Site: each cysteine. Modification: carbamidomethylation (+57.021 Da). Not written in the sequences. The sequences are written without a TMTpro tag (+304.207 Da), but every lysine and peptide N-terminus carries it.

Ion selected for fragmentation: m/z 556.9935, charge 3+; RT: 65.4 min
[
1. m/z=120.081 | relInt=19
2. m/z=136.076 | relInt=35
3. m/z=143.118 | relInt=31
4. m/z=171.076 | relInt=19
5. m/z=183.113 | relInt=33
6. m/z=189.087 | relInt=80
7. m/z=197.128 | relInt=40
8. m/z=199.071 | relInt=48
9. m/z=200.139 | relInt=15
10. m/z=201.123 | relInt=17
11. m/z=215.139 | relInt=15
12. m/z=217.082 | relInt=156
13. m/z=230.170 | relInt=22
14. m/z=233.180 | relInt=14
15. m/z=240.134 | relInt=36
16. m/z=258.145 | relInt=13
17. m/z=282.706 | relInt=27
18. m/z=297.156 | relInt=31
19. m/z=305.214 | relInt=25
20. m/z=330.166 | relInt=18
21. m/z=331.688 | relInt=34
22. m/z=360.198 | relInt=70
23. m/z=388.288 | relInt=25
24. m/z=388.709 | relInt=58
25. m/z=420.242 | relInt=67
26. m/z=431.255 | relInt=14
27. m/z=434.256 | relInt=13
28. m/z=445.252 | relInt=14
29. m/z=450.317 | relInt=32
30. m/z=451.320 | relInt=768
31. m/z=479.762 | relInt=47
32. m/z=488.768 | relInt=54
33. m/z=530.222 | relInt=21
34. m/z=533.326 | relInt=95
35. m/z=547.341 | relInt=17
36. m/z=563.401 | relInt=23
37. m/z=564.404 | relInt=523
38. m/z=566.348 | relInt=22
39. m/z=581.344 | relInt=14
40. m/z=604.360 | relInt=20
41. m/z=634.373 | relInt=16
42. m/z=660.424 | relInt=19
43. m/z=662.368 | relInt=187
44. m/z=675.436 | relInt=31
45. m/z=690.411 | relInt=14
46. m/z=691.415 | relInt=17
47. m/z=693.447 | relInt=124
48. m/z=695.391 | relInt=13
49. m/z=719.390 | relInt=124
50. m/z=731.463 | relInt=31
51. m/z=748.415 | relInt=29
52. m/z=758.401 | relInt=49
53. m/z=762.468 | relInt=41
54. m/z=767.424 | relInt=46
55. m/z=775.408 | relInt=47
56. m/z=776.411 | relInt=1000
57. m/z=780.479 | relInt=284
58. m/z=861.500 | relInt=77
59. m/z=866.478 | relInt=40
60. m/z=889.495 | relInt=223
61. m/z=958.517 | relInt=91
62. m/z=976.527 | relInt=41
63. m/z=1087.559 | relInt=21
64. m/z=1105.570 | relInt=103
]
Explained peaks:
451.320,y1
564.404,y2
282.706,y2++
693.447,y3
780.479,y4
420.242,b1
533.326,b2
662.368,b3
719.390,b4
776.411,b5
889.495,b6
976.527,b7
1105.570,b8
675.436,y3-H2O
762.468,y4-H2O
758.401,b5-H2O
958.517,b7-H2O
1087.559,b8-H2O
634.373,a3
748.415,a5
861.500,a6
183.113,IS-H2O internal
189.087,SE-CO internal
199.071,SE-H2O internal
201.123,IS internal
217.082,SE internal
240.134,GIS-H2O internal
258.145,GIS internal
330.166,ISE internal
305.214,tag ion
Leading candidate: DLEGGISELK
Assignment confidence: 99%
Lower-ranked matches: none found
Modifications: only the fixed ones
Elemental formula: C61[13C]14H127N13[15N]4O24
Monoisotopic mass: 1667.9591 Da
Precursor mass error: -0.3 ppm
Protein match: Nesprin-1 (Syne1, Q6ZWR6)
Location: 6538-6547

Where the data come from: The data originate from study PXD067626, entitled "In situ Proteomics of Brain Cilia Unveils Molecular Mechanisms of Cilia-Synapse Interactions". Organism: Mus musculus. Sample conditions: extract: streptavidin-enriched biotinylated proteins; fraction: fraction 4. enzyme=trypsin. The fragmentation method was HCD.